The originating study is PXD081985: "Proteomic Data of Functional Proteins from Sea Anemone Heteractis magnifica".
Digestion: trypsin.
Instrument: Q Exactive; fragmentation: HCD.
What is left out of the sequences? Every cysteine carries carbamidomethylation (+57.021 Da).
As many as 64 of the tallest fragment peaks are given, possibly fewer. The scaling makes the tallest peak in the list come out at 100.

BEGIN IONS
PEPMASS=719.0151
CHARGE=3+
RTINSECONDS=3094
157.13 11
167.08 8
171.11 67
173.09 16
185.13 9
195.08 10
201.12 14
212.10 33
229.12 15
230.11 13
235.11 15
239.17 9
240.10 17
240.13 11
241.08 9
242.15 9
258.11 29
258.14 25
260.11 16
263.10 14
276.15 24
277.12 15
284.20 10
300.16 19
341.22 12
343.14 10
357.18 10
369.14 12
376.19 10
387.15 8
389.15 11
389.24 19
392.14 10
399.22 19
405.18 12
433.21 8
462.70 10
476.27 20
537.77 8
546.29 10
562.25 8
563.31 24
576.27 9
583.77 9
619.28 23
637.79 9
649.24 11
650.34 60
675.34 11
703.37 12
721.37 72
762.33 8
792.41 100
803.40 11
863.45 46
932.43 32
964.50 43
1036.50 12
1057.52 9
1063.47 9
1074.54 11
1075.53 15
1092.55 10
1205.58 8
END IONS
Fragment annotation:
y2 276.15
y3 389.24
y4 476.27
y5 563.31
y6 650.34
y7 721.37
y8 792.41
y9 863.45
y10 964.50
y11 1092.55
b2 171.11
b3 284.20
b4 399.22
b5 546.29
b6 675.34
b7 803.40
b8 932.43
b9 1063.47
y2-H2O 258.14
y7-H2O 703.37
y11-H2O 1074.54
y11-NH3 1075.53
y11-H2O++ 537.77
y12-H2O 1205.58
internal AL-CO 157.13
internal TA 173.09
internal AL 185.13
internal SL 201.12
internal QT-H2O 212.10
internal LD 229.12
internal QT 230.11
internal DF-CO 235.11
internal EQ-H2O 240.10
internal EQ 258.11
internal MQ 260.11
internal DF 263.10
internal FE 277.12
internal ALD 300.16
internal EQE-H2O 369.14
internal LDF 376.19
internal EQE 387.15
internal QEM 389.15
internal DFE 392.14
internal FEQ 405.18
Putative peptide: VALDFEQEMQTAAASSSLEK (prob. 99%)
Modified residues: none
Chemical formula: C91H147N23O35S
Share of listed intensity explained: 83%
Bond coverage: 17 of 19
Observed mass: 2154.023 Da
Cleavage: one end was not made by the enzyme